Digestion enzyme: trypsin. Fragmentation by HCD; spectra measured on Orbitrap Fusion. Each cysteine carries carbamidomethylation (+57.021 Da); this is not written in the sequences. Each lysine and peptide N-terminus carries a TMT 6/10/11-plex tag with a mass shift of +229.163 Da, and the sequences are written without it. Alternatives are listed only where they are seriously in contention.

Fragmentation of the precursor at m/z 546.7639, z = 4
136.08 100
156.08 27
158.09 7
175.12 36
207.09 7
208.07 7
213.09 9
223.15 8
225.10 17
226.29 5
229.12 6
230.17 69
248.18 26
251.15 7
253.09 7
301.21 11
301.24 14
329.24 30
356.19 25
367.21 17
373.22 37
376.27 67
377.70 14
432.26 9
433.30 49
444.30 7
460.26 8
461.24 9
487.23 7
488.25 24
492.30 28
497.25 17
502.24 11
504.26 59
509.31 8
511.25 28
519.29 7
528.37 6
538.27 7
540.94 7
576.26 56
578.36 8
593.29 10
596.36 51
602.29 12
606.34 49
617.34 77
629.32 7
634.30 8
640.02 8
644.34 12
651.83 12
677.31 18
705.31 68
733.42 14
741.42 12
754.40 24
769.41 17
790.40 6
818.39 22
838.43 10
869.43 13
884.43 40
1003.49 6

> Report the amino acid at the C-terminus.
K, that is, lysine.

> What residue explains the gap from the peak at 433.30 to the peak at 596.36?
Observed difference: 163.06. Matching residue: tyrosine (Y). Residue mass: 163.06.

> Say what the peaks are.
376.27 (y1), 433.30 (y2), 596.36 (y3), 733.42 (y4), 367.21 (y4²⁺), 634.30 (y8²⁺), 301.21 (b1), 461.24 (b2), 576.26 (b3), 705.31 (b4), 818.39 (b5), 677.31 (a4), 790.40 (a5), 136.08 (imm(Y)), 230.17 (whole tag)

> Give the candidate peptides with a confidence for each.
ACDELVEEM(+15.99)EHYGK, 99%